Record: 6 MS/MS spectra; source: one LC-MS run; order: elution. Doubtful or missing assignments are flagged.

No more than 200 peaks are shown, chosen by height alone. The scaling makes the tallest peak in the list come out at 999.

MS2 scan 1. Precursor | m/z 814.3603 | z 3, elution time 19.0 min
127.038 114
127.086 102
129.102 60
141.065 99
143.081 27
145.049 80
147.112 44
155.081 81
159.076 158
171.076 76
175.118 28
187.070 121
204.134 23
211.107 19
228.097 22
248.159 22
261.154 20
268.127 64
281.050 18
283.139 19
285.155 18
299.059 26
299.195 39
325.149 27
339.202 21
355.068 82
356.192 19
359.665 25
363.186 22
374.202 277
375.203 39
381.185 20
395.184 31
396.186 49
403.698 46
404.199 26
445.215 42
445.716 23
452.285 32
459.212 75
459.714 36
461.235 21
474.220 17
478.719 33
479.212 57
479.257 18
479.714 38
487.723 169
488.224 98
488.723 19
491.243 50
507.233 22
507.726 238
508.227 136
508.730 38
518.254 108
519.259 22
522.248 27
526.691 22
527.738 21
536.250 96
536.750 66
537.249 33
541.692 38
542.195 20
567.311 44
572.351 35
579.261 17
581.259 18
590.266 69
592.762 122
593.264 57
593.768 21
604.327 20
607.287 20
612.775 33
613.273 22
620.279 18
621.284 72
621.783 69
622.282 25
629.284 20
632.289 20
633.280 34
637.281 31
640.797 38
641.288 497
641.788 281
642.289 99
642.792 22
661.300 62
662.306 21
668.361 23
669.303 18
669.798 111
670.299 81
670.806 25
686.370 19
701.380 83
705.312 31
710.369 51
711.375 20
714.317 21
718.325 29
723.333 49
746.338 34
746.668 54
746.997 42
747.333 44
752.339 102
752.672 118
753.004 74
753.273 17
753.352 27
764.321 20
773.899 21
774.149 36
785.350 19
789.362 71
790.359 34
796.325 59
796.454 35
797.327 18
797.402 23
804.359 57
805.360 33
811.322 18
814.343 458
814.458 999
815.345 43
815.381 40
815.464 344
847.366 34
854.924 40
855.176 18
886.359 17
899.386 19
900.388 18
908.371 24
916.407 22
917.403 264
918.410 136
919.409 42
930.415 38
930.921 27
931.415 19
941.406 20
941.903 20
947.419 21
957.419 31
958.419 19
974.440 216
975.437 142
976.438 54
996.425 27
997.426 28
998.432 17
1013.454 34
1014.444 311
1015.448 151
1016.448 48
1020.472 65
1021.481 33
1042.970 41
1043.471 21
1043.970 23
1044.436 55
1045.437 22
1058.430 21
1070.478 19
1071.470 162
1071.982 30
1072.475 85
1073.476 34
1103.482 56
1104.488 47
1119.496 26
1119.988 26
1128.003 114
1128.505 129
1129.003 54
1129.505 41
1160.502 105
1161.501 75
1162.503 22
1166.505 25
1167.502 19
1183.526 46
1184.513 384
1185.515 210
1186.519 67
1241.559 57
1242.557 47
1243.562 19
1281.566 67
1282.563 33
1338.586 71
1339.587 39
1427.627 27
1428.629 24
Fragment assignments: nothing assigned
Putative IDs: no reliable match

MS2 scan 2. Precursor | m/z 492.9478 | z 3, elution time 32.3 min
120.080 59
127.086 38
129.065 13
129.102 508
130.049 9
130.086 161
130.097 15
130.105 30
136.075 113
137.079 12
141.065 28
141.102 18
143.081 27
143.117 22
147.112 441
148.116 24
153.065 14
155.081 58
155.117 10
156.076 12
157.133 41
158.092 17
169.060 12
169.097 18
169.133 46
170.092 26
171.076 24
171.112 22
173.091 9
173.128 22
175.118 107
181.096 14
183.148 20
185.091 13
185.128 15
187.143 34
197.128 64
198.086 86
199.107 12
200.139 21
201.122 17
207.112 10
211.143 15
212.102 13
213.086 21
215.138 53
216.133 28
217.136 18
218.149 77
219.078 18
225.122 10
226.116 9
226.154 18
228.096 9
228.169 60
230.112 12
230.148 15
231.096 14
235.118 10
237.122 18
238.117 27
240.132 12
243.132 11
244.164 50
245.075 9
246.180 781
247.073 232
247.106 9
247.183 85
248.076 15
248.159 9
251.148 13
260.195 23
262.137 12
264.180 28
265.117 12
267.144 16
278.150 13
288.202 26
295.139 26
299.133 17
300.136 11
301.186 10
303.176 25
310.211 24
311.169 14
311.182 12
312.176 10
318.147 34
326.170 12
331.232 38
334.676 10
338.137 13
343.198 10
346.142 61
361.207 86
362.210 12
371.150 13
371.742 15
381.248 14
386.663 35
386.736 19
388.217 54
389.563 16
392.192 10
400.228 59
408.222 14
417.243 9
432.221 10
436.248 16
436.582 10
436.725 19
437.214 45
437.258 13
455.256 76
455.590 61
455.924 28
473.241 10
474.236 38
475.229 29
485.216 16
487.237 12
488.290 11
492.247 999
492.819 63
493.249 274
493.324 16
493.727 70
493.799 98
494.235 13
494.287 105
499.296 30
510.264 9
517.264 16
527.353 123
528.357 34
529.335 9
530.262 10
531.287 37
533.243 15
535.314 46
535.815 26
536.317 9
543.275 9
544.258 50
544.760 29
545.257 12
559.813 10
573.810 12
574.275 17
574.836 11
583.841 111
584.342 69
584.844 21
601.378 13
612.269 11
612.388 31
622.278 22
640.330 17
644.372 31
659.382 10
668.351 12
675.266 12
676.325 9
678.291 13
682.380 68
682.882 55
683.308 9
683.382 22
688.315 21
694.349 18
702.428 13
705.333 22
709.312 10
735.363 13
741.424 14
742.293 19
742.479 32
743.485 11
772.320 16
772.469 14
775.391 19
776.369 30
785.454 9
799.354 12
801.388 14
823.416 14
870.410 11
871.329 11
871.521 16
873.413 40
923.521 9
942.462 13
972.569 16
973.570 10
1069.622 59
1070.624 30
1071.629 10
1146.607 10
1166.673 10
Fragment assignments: y1-18 129.102 | y1-17 130.086 | a2 143.117 | y1 147.112 | y1 isotope 148.116 | b2 171.112 | internal GT(-18.01)G 198.086 | y2-18 200.139 | y2-17 201.122 | y2 218.149 | a3 226.154 | internal T(-18.01)GP 238.117 | y5^2+ 264.180 | internal GT(-18.01)GP 295.139 | internal PVI 310.211 | b4 311.169 | y3 331.232 | y7^2+ 371.742 | internal PVIA 381.248 | b5 408.222 | y13^3+ 436.248 | y13^3+ isotope 436.582 | y14^3+ 455.256 | y14^3+ isotope 455.590 | y14^3+ 2nd isotope 455.924 | y5 527.353 | y5 isotope 528.357 | y10^2+ 535.314 | y10^2+ isotope 535.815 | y10^2+ 2nd isotope 536.317 | internal PTESK 543.275 | b12^2+ 573.810 | y11-18^2+ 574.836 | y11^2+ 583.841 | y11^2+ isotope 584.342 | y11^2+ 2nd isotope 584.844 | internal PPTESK 640.330 | y14^2+ 682.380 | y14^2+ isotope 682.882 | y14^2+ 2nd isotope 683.382 | b8 735.363 | y7 742.479 | y7 isotope 743.485 | y8 871.521 | y9 972.569 | y9 isotope 973.570 | y10 1069.622 | y10 isotope 1070.624 | y10 2nd isotope 1071.629 | b12 1146.607 | y11 1166.673
Putative IDs:
* IGT(-18.01)GPPTESKPVIAK: probable
Theoretical neutral mass: 1475.8348 Da; Precursor mass error: -8.9 ppm; Backbone bonds with an ion: 11 of 14; From protein: Titin (Ttn, A2ASS6); Order not shown by the fragments: T3-G4, S9-K10, P11-V12

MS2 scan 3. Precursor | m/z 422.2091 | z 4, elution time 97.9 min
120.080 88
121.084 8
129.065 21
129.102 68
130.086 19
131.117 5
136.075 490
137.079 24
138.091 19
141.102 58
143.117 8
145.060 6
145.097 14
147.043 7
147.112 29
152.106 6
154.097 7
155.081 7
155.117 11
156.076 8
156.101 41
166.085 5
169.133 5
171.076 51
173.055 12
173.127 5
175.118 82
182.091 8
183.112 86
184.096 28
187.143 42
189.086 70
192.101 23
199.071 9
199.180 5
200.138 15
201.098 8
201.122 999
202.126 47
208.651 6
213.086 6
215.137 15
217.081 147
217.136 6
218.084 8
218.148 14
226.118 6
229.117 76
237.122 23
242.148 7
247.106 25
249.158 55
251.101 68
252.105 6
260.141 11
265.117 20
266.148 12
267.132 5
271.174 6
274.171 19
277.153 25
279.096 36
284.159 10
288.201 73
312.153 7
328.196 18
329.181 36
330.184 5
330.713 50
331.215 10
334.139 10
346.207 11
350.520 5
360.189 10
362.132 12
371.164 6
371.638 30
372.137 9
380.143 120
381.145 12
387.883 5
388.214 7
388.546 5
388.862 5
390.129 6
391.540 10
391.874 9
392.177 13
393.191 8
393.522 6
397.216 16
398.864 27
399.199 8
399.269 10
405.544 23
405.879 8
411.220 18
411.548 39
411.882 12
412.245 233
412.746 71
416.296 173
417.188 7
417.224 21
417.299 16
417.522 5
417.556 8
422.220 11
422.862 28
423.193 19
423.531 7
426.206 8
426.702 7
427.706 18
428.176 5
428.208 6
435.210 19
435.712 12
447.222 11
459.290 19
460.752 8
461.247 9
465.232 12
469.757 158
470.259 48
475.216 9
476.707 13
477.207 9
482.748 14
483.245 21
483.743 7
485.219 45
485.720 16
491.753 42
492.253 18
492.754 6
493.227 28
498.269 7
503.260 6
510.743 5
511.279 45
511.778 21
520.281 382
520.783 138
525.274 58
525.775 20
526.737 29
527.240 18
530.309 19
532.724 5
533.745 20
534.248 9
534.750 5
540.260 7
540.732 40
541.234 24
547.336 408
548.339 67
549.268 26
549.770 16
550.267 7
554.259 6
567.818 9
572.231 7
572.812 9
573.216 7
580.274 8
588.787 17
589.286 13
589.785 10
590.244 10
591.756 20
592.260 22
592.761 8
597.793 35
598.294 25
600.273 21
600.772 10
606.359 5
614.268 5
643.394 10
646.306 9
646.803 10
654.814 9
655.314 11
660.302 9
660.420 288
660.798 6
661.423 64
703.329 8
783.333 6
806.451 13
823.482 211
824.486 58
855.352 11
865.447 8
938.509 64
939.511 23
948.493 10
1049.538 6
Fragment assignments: imm F 120.080 | imm F isotope 121.084 | y1-18 129.102 | y1-17 130.086 | imm Y 136.075 | imm Y isotope 137.079 | y1 147.112 | y2-18 200.138 | y2-17 201.122 | y2-17 isotope 202.126 | y2 218.148 | a2 237.122 | b2-18 247.106 | b2 265.117 | y3-18 328.196 | y3-17 329.181 | y3-17 isotope 330.184 | y3 346.207 | b3-18 360.189 | y4 459.290 | b4-17 475.216 | y9-18^2+ 540.260 | y9^2+ 549.268 | y9^2+ isotope 549.770 | y9^2+ 2nd isotope 550.267 | y10-18^2+ 588.787 | y10-18^2+ isotope 589.286 | y10-18^2+ 2nd isotope 589.785 | y10^2+ 597.793 | y10^2+ isotope 598.294 | y5 606.359 | y11-17^2+ 646.306 | y11-17^2+ isotope 646.803 | y11^2+ 654.814 | y11^2+ isotope 655.314 | b7 855.352
Putative IDs:
* YTLNPDLPQFLQAK with a calcium ion in place of two protons (+37.947 Da); the site is not settled: probable
From protein: Nebulin (Neb, A0A571BF58)

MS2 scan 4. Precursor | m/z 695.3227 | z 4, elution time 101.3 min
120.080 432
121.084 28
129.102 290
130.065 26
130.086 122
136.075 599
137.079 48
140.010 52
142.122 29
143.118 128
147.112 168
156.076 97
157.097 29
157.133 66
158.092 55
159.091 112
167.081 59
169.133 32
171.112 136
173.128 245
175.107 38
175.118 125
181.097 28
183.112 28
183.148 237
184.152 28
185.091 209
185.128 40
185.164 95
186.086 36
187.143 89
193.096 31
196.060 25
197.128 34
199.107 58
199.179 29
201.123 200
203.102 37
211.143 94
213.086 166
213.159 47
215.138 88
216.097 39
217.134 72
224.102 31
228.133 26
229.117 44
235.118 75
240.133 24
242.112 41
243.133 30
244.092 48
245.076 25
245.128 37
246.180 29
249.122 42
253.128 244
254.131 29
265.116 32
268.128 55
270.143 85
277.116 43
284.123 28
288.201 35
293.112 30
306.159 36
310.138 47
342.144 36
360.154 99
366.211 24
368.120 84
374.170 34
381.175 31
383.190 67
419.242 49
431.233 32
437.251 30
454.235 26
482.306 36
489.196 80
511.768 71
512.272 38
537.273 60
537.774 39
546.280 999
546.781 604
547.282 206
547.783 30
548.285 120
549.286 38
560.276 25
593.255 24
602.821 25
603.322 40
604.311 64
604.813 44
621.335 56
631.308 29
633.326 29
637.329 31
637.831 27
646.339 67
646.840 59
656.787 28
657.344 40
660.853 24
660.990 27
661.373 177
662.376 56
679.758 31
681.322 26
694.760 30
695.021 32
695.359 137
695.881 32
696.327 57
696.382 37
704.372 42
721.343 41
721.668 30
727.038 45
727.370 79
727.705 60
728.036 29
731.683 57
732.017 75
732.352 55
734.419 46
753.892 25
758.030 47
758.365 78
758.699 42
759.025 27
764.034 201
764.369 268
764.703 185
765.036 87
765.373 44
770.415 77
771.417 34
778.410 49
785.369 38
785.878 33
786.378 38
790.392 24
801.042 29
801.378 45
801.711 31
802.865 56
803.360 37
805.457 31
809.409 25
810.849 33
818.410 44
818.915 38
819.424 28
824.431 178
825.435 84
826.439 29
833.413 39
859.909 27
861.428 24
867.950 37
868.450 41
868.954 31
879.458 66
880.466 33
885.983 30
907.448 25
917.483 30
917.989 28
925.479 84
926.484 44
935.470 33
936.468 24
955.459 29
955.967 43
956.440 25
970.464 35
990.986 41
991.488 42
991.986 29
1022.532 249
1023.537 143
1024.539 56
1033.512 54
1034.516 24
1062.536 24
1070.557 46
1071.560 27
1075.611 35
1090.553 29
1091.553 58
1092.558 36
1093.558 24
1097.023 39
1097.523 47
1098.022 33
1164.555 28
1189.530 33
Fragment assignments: imm F 120.080 | imm F isotope 121.084 | y1-18 129.102 | y1-17 130.086 | y1 147.112 | a2 185.091 | b2 213.086 | y2 246.180 | b3-18 342.144 | b3 360.154 | b4 489.196 | y18^3+ 660.990 | y20^3+ 731.683 | y20^3+ isotope 732.017 | y20^3+ 2nd isotope 732.352 | y21^3+ 764.034 | y21^3+ isotope 764.369 | y21^3+ 2nd isotope 764.703 | y21^3+ 3rd isotope 765.036 | y7 778.410 | y14^2+ 785.369 | y14^2+ isotope 785.878 | y14^2+ 2nd isotope 786.378 | y8 879.458 | y8 isotope 880.466 | y17^2+ 955.459 | y17^2+ isotope 955.967 | y18^2+ 990.986 | y18^2+ isotope 991.488 | y18^2+ 2nd isotope 991.986 | y20^2+ 1097.023 | y20^2+ isotope 1097.523 | y20^2+ 2nd isotope 1098.022
Putative IDs:
* DPFEPPDAPDKPIVEDVTSNSMLVK with a calcium ion in place of two protons (+37.947 Da); the site is not settled: uncertain

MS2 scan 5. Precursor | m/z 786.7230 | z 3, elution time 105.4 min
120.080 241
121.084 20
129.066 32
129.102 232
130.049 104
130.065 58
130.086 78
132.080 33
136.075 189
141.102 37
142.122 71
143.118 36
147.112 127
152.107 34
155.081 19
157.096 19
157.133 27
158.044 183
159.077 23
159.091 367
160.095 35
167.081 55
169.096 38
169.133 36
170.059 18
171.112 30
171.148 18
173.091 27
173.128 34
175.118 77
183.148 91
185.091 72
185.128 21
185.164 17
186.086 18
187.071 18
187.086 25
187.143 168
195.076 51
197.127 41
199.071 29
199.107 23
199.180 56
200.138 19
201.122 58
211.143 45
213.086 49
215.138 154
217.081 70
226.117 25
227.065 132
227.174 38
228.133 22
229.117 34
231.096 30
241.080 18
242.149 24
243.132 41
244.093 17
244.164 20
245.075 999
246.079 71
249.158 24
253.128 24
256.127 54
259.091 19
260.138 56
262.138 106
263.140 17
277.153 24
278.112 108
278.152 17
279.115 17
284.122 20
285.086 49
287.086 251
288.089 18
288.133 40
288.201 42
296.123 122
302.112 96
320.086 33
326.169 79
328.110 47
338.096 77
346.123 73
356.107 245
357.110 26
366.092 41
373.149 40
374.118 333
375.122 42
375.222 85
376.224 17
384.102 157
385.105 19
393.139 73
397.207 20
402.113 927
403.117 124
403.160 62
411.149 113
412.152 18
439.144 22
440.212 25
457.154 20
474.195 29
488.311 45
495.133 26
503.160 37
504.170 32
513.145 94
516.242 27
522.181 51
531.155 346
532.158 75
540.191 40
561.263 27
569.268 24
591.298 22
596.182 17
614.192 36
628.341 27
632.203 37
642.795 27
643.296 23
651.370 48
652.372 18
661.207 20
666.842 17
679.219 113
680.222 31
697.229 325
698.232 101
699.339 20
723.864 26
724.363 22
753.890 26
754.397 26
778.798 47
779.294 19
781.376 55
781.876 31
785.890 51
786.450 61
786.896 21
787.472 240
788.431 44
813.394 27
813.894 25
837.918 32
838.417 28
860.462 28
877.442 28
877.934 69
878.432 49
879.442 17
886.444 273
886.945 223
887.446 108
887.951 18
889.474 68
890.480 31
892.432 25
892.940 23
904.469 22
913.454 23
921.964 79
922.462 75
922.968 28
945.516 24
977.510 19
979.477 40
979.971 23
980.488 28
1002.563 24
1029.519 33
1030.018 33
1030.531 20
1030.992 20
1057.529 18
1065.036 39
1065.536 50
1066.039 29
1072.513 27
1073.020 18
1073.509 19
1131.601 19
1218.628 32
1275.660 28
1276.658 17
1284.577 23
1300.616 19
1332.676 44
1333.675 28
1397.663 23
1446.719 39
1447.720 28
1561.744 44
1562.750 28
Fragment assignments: y1-18 129.102 | y1-17 130.086 | imm Y 136.075 | y1 147.112 | imm W 159.091 | imm W isotope 160.095 | a2 187.143 | b2-18 197.127 | b2 215.138 | y2 262.138 | y2 isotope 263.140 | internal DAP 284.122 | internal PLD 326.169 | internal WDA 373.149 | y3 375.222 | y3 isotope 376.224 | internal DAPL 397.207 | internal TWD 403.160 | internal PLDN 440.212 | internal TWDA 474.195 | y4 488.311 | b4 516.242 | b5-18 569.268 | y5 651.370 | y5 isotope 652.372 | y12^2+ 666.842 | y13^2+ 723.864 | y13^2+ isotope 724.363 | y14^2+ 781.376 | y14^2+ isotope 781.876 | y6 788.431 | y15^2+ 837.918 | y15^2+ isotope 838.417 | y16-18^2+ 877.442 | y16-17^2+ 877.934 | y16-17^2+ isotope 878.432 | y16^2+ 886.444 | y16^2+ isotope 886.945 | y16^2+ 2nd isotope 887.446 | y16^2+ 3rd isotope 887.951 | y7 889.474 | y7 isotope 890.480 | y17-17^2+ 913.454 | y17^2+ 921.964 | y17^2+ isotope 922.462 | y17^2+ 2nd isotope 922.968 | y18^2+ 979.477 | y18^2+ isotope 979.971 | y8 1002.563 | y19^2+ 1072.513 | y19^2+ isotope 1073.020 | y9 1131.601 | y10 1218.628 | y11 1275.660 | y11 isotope 1276.658 | y12 1332.676 | y12 isotope 1333.675 | y13 1446.719 | y13 isotope 1447.720 | y14 1561.744 | y14 isotope 1562.750
Putative IDs:
* LTWDAPLDNGGSEITHYIIDK: secure
Theoretical neutral mass: 2357.1539 Da; Precursor mass error: -2.9 ppm; Backbone bonds with an ion: 19 of 20; From protein: Titin (Ttn, A2ASS6); Order not shown by the fragments: L1-T2

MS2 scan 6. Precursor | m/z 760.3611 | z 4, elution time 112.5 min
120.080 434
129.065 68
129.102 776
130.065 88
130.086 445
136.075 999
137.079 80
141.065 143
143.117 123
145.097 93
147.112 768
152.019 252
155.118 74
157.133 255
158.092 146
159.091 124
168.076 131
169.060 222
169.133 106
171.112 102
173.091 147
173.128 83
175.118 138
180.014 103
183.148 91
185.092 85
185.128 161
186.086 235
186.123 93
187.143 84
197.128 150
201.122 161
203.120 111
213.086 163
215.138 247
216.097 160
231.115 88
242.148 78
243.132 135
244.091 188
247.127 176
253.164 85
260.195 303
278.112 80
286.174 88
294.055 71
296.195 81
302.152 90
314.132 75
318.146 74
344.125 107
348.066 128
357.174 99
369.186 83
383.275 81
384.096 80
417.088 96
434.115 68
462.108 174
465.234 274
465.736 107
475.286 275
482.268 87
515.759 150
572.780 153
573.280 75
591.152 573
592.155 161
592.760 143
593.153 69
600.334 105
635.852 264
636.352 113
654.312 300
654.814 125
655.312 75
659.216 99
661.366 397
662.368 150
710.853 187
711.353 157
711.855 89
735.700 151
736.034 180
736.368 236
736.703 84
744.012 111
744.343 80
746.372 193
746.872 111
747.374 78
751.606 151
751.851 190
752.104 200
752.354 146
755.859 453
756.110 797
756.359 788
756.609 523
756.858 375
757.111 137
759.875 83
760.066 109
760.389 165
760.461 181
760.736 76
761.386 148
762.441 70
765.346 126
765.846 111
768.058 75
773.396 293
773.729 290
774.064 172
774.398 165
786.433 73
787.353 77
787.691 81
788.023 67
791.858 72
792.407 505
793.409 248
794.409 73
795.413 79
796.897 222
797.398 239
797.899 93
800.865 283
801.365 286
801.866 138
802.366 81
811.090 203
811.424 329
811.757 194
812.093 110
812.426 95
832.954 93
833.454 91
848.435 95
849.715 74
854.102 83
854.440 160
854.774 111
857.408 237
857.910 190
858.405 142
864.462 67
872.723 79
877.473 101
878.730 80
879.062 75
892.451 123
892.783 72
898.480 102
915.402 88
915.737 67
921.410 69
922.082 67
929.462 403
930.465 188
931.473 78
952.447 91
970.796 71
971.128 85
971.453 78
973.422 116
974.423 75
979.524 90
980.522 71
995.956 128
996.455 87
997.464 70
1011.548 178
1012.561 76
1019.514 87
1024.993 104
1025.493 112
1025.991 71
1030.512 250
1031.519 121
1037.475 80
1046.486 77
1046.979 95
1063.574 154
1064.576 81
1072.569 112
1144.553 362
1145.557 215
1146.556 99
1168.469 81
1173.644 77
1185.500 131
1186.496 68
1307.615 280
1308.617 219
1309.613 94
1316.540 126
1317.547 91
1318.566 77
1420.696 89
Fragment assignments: y1-18 129.102 | y1-17 130.086 | imm Y 136.075 | imm Y isotope 137.079 | y1 147.112 | a2 158.092 | imm W 159.091 | b2-18 168.076 | b2-17 169.060 | b2 186.086 | y2 260.195 | internal LTA 286.174 | internal RPD 369.186 | internal ILR 383.275 | y7^2+ 465.234 | y7^2+ isotope 465.736 | y4 475.286 | internal LRPD 482.268 | y8^2+ 515.759 | y9^2+ 572.780 | y9^2+ isotope 573.280 | y10^2+ 654.312 | y10^2+ isotope 654.814 | y10^2+ 2nd isotope 655.312 | y5 661.366 | y5 isotope 662.368 | y11^2+ 710.853 | y11^2+ isotope 711.353 | y11^2+ 2nd isotope 711.855 | y12^2+ 746.372 | y12^2+ isotope 746.872 | y12^2+ 2nd isotope 747.374 | y6 792.407 | y6 isotope 793.409 | y6 2nd isotope 794.409 | y13^2+ 796.897 | y13^2+ isotope 797.398 | y13^2+ 2nd isotope 797.899 | y7 929.462 | y7 isotope 930.465 | y7 2nd isotope 931.473 | y8 1030.512 | y8 isotope 1031.519 | y9 1144.553 | y9 isotope 1145.557 | y9 2nd isotope 1146.556 | y10 1307.615 | y10 isotope 1308.617 | y10 2nd isotope 1309.613 | y11 1420.696
Putative IDs:
* QGC(+57.02)N(+0.98)EILRPDM(+15.99)LTALYNTHMWSQIK as its M+2 isotope: probable
Theoretical neutral mass: 3035.4303 Da; Backbone bonds with an ion: 13 of 24; From protein: Nebulin (Neb, A0A571BF58); Order not shown by the fragments: Q1-G2, C3-L12, S22-Q23

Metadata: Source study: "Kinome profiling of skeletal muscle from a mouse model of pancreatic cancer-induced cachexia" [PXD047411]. The sample analysed here came from Mus musculus. Recorded for this sample: strain: C57BL/6J; material: quadriceps muscle; extract: multiplexed kinase inhibitor bead enrichment. Enzyme: trypsin. The spectra come from Q Exactive HF, and fragmentation was by HCD.